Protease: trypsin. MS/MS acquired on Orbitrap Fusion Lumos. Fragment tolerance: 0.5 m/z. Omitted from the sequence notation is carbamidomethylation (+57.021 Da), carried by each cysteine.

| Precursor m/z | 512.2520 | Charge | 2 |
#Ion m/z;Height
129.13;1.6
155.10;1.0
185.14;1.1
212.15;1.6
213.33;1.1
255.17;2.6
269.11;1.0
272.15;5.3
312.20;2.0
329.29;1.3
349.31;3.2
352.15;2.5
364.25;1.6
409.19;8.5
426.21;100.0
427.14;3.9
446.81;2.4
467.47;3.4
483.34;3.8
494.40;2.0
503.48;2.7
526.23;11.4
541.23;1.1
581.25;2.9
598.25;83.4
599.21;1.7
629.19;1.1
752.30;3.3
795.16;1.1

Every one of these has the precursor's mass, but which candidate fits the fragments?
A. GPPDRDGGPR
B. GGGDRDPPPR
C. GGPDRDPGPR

Candidate C. Matched b and y ion counts: 5 for A, 5 for B and 9 for C.

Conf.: 0.99
Annotation: 272.15: y2+, 426.21: y4+, 349.31: y6++, 483.34: b5+, 598.25: b6+, 752.30: b8+, 255.17: y2-NH3+, 409.19: y4-NH3+, 581.25: b6-NH3+, 503.48: prec-H2O++, 427.14: y4+ iso1, 599.21: b6+ iso1